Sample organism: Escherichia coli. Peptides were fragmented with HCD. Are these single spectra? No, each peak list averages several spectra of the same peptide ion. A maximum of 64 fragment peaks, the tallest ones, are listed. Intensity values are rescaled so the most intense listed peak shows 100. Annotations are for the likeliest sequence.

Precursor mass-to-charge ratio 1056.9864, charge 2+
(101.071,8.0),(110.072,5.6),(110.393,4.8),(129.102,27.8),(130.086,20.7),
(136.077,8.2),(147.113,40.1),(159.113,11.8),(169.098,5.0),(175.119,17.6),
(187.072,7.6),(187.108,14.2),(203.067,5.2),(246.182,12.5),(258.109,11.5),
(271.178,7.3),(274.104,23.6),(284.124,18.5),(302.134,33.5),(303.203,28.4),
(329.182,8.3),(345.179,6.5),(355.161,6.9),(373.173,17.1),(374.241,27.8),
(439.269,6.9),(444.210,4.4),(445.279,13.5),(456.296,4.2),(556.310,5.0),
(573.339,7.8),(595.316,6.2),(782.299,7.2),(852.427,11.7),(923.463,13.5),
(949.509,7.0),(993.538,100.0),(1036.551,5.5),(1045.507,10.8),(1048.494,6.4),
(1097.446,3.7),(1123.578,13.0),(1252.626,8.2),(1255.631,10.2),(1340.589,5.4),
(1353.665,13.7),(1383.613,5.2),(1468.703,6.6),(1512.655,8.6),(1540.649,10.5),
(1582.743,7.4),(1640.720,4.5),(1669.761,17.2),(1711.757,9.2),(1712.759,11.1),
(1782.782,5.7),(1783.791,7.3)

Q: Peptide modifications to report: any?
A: Yes, it is modified: a sodium ion in place of a proton on E16.

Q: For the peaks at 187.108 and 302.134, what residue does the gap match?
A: The gap comes to 115.026. The residue that fits is aspartate (D), residue mass 115.027.

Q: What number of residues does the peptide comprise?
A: The peptide has 22 residues.

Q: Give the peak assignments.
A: 101.071 is imm Q, 129.102 is y1-H2O, 130.086 is y1-NH3, 147.113 is y1, 159.113 is a2, 169.098 is b2-H2O, 187.072 is internal DA, 187.108 is b2, 203.067 is internal SD, 246.182 is y2, 258.109 is internal DAA, 274.104 is internal SDA, 284.124 is b3-H2O, 302.134 is b3, 303.203 is y3, 329.182 is internal SLAG, 345.179 is a4, 355.161 is b4-H2O, 373.173 is b4, 374.241 is y4, 444.210 is b5, 445.279 is y5, 556.310 is y6-NH3, 573.339 is y6, 852.427 is y9, 923.463 is y10, 1036.551 is y11, 1048.494 is precursor-NH3++, 1123.578 is y12, 1252.626 is y13, 1353.665 is y14, 1468.703 is y15, 1512.655 is a16, 1540.649 is b16, 1582.743 is y16, 1669.761 is y17

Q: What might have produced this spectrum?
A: VSDAASNDTESLAGAEQAAGVK plus a sodium ion in place of a proton (+21.982 Da), site not determined
How sure: near certain, 99%

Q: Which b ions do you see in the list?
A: b2, b3, b4, b5 and b16.

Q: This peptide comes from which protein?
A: Periplasmic chaperone PpiD (ppiD, P0ADY1), residues 391 to 412.

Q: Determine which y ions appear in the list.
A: y1, y2, y3, y4, y5, y6, y9, y10, y11, y12, y13, y14, y15, y16 and y17.

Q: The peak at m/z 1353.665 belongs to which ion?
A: m/z 1353.665 is labelled y14, which refers to the last 14 residues (TESLAGAEQAAGVK), charge 1+.